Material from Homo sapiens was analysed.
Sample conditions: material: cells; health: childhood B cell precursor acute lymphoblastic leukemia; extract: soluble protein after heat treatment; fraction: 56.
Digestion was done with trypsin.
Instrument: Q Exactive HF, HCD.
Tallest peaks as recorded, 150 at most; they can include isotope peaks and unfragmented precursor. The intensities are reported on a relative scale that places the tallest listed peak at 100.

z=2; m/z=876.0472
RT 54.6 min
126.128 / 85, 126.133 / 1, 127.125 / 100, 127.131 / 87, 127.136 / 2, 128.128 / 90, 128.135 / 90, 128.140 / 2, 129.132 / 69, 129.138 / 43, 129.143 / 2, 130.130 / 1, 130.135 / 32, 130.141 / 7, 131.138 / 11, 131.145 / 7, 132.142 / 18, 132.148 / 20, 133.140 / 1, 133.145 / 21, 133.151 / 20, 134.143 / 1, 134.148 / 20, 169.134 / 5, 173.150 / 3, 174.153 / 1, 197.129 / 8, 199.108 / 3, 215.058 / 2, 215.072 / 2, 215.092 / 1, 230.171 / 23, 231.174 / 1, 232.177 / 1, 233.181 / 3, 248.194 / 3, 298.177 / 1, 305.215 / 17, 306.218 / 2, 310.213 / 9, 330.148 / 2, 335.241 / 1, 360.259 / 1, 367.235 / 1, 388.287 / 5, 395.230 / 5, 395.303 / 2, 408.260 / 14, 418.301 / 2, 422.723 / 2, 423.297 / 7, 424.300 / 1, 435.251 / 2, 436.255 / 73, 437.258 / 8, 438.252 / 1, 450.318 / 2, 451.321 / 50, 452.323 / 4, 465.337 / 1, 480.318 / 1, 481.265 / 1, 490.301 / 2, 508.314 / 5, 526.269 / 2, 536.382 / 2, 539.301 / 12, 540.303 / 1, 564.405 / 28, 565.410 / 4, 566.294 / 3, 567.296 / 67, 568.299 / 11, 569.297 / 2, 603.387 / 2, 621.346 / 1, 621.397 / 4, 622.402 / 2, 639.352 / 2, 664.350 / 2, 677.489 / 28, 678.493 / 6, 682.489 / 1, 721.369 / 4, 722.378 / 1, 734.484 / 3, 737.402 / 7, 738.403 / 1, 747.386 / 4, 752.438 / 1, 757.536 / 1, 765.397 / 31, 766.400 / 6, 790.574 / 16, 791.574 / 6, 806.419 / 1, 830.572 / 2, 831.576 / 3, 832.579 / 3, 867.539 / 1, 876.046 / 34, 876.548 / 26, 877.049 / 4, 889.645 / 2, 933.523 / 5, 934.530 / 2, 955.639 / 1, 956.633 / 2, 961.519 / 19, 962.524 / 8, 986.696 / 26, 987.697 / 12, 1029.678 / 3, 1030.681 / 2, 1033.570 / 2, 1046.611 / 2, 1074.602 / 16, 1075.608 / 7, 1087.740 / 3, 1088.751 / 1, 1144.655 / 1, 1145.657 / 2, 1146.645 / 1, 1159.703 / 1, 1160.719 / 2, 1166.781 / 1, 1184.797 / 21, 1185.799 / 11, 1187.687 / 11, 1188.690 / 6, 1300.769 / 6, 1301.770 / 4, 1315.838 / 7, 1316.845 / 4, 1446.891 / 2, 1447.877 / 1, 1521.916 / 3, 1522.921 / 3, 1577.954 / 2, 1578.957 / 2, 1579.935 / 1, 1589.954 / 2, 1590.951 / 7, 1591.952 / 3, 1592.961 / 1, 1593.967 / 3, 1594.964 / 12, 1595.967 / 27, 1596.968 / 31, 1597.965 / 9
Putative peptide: [TMTpro]-MMPTPVILLK[TMTpro]
Posterior probability: 99%
Alternatives: none close
PTMs: a TMTpro tag on the N-terminus and a TMTpro tag on K10
Formula: C69[13C]14H145N13[15N]4O18S2
Backbone bonds with an ion: 9 of 9
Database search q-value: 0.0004
Organism: Homo sapiens
Residues whose order the peaks leave open: none
Fragment ions: {"451.321": "y1", "564.405": "y2", "677.489": "y3", "790.574": "y4", "889.645": "y5", "986.696": "y6", "1087.740": "y7", "1184.797": "y8", "1315.838": "y9", "436.255": "b1", "567.296": "b2", "664.350": "b3", "765.397": "b4", "961.519": "b6", "1074.602": "b7", "1187.687": "b8", "1300.769": "b9", "1166.781": "y8-H2O", "747.386": "b4-H2O", "408.260": "a1", "539.301": "a2", "737.402": "a4", "933.523": "a6", "1046.611": "a7", "867.539": "precursor-NH3 2+", "876.046": "precursor 2+", "169.134": "internal PV-CO", "197.129": "internal PV", "199.108": "internal PT", "298.177": "internal TPV", "310.213": "internal PVI", "330.148": "internal MPT", "395.230": "internal PTPV", "423.297": "internal PVIL", "508.314": "internal PTPVI", "536.382": "internal PVILL", "621.397": "internal PTPVIL", "305.215": "tag ion", "126.128": "reporter", "126.133": "reporter", "127.125": "reporter", "127.131": "reporter", "127.136": "reporter", "128.128": "reporter", "128.135": "reporter", "128.140": "reporter", "129.132": "reporter", "129.138": "reporter", "129.143": "reporter", "130.130": "reporter", "130.135": "reporter", "130.141": "reporter", "131.138": "reporter", "131.145": "reporter", "132.142": "reporter", "132.148": "reporter", "133.140": "reporter", "133.145": "reporter", "133.151": "reporter", "134.143": "reporter", "134.148": "reporter", "306.218": "tag ion isotope", "424.300": "internal PVIL isotope", "437.258": "b1 isotope", "452.323": "y1 isotope", "540.303": "a2 isotope", "565.410": "y2 isotope", "568.299": "b2 isotope", "569.297": "b2 2nd isotope", "622.402": "internal PTPVIL isotope", "678.493": "y3 isotope", "738.403": "a4 isotope", "766.400": "b4 isotope", "791.574": "y4 isotope", "876.548": "precursor 2+ isotope", "877.049": "precursor 2+ 2nd isotope", "934.530": "a6 isotope", "962.524": "b6 isotope", "987.697": "y6 isotope", "1075.608": "b7 isotope", "1088.751": "y7 isotope", "1185.799": "y8 isotope", "1188.690": "b8 isotope", "1301.770": "b9 isotope", "1316.845": "y9 isotope"}